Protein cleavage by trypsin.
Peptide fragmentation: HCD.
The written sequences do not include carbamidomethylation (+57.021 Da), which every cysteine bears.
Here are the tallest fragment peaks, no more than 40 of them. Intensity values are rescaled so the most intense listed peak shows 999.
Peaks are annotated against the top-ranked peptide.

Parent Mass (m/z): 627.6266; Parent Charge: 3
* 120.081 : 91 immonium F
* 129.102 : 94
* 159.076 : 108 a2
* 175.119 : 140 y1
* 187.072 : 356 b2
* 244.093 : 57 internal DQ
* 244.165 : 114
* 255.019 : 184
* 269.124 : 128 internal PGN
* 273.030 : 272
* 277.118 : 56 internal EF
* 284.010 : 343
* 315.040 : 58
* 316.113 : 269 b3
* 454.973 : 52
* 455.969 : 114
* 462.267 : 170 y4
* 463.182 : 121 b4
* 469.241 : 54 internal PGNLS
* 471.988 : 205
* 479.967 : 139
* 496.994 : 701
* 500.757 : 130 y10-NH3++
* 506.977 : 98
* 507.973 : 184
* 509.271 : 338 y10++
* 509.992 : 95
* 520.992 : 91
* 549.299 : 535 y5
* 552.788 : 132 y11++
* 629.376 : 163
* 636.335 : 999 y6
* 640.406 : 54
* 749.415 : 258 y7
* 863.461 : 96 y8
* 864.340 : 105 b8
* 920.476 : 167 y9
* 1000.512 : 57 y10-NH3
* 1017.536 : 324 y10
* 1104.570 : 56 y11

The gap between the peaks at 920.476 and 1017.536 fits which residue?
Between the peaks lies a gap of 97.060, matching proline (P), for which the residue mass is 97.053.

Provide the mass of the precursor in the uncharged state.
With 1.00728 as the proton mass, (m/z − 1.00728) × 3 = 1879.858 Da.

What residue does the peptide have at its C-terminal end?
That is arginine (R).

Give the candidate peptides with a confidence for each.
- ADEFADQSPGNLSSSSLR - firm

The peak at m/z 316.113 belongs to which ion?
That's b3 at m/z 316.113, in other words the first 3 residues (ADE), charge 1+.

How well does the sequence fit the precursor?
Error +1.7 ppm vs. calculated m/z 627.6255.

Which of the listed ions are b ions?
b2, b3, b4 and b8.

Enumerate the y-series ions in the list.
y1, y4, y5, y6, y7, y8, y9, y10 and y11.